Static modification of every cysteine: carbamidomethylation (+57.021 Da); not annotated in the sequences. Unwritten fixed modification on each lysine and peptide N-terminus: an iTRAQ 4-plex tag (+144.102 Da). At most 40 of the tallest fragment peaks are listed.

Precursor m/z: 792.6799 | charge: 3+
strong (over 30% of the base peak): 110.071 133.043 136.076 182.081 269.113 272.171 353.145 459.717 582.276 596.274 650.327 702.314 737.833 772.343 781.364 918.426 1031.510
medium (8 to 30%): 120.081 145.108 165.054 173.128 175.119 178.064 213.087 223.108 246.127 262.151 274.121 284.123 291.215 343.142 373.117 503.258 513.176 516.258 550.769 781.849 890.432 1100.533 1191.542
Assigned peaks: 182.081 y1; 269.113 y2; 503.258 b3; 650.327 b4; 781.364 b5; 918.426 b6; 459.717 b6^2+; 1031.510 b7; 516.258 b7^2+; 1191.542 b8; 596.274 b8^2+; 702.314 b10^2+; 737.833 b11^2+; 772.343 b12-18^2+; 890.432 a6; 213.087 internal-PD; 246.127 internal-LC-28; 274.121 internal-LC; 284.123 internal-PDA; 373.117 internal-CPD; 110.071 Imm-H; 120.081 Imm-F; 133.043 Imm-C(cam); 136.076 Imm-Y; 145.108 intact tag
Top hit: QETFMHLCPDASLCCLSY
Match confidence: almost certain, 99%
Modified residues: only the fixed ones | Formula: C98[13C]3H154N25[15N]O32S4 | Theoretical neutral mass: 2375.0176 Da | Matched intensity: 75% | Bond coverage: 10 of 17 | Protein's organism: Mus musculus | Observed mass: 2375.018 Da | Residues whose order the peaks leave open: Q1-T3, P9-D10, S12-L16

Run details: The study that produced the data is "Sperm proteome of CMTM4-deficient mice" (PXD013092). Sampled organism(s): Mus musculus. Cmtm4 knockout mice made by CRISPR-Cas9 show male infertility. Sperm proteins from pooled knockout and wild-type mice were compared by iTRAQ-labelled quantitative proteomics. Recorded for this sample: material: sperm; itraq mix: Cmtm4 knockout and wild type. Protease for the digest: trypsin. The instrument used was Q Exactive.